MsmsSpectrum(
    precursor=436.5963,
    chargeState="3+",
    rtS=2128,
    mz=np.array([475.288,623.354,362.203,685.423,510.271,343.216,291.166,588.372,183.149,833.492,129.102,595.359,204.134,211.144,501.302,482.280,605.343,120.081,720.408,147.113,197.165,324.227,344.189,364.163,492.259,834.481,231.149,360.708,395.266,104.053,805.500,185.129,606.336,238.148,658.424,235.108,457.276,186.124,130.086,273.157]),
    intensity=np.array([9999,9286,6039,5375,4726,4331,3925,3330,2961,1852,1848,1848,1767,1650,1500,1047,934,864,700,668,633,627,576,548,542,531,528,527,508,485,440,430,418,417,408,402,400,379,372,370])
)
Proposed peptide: KFSFLPIIASGK 99%
Molecular formula: C64H102N14O15 | Share of listed intensity explained: 92% | Cleavages seen: 8 of 11 | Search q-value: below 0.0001 | Source protein: Xaa-Pro aminopeptidase (Amuc_1106, B2UR47) | Observed mass: 1306.767 Da | Order not fixed by the main ion series: K1-F4
Ions assigned: 120.081 -> immonium F | 129.102 -> y1-H2O | 130.086 -> y1-NH3 | 147.113 -> y1 | 183.149 -> internal LP-CO | 185.129 -> internal IA | 186.124 -> y2-H2O | 204.134 -> y2 | 211.144 -> internal LP | 235.108 -> internal FS | 238.148 -> y5 2+ | 273.157 -> y3-H2O | 291.166 -> y3 | 324.227 -> internal LPI | 343.216 -> y7 2+ | 344.189 -> y4-H2O | 360.708 -> b6 2+ | 362.203 -> y4 | 395.266 -> internal PIIA | 457.276 -> y5-H2O | 475.288 -> y5 | 492.259 -> b4-H2O | 510.271 -> b4 | 588.372 -> y6 | 595.359 -> a5 | 605.343 -> b5-H2O | 623.354 -> b5 | 685.423 -> y7 | 720.408 -> b6 | 805.500 -> a7 | 833.492 -> b7

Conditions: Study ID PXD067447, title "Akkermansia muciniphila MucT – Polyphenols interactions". The biological source of the sample is Akkermansia muciniphila ATCC BAA-835. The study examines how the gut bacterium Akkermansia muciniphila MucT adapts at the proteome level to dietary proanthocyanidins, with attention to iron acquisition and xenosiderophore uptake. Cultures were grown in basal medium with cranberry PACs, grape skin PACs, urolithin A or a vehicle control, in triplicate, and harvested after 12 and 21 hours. Sample conditions: strain: MucT (ATCC BAA-835); material: cells; medium: basal medium; treatment: vehicle control; time: 12 h. Digested with trypsin. The spectra come from Orbitrap Exploris 480, and fragmentation was by HCD.